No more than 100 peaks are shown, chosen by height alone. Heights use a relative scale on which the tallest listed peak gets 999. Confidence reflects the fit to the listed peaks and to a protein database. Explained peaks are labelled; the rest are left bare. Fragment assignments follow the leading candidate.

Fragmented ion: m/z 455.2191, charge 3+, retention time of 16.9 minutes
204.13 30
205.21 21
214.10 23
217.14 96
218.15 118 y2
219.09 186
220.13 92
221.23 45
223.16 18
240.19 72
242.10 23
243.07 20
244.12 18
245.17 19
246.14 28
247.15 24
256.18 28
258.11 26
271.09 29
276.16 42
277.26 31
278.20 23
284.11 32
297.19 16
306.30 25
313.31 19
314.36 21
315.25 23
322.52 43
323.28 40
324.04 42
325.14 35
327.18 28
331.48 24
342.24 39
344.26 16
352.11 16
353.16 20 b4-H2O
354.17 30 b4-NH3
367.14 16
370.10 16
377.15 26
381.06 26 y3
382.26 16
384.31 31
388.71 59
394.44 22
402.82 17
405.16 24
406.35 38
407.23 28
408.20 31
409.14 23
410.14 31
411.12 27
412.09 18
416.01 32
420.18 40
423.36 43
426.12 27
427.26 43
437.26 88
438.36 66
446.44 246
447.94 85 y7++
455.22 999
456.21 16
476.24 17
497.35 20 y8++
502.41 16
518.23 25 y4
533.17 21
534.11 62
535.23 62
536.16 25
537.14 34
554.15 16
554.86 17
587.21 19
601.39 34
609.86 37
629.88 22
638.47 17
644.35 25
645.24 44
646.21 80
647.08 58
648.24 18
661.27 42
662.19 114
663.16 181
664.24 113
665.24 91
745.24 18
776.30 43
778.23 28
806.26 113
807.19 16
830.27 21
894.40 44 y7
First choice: AGQNVTQM[Oxidation]HYAK
How sure: firm, 99%
Modified residues: oxidation on M8 | Chemical formula: C57H90N18O19S | Matched intensity: 7% | Protein: Phosphomethylpyrimidine synthase (thiC, P45740) | Organism: Bacillus subtilis

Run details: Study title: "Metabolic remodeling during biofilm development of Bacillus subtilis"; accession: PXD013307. Source species: Bacillus subtilis subsp. subtilis NCIB 3610 = ATCC 6051 = DSM 10. Sample details: strain: NCIB 3610; material: pellicle biofilm cells; time: 28 h. Cleavage enzyme: trypsin. Fragmentation method: HCD. Expect fragment mass errors of up to 0.5 m/z.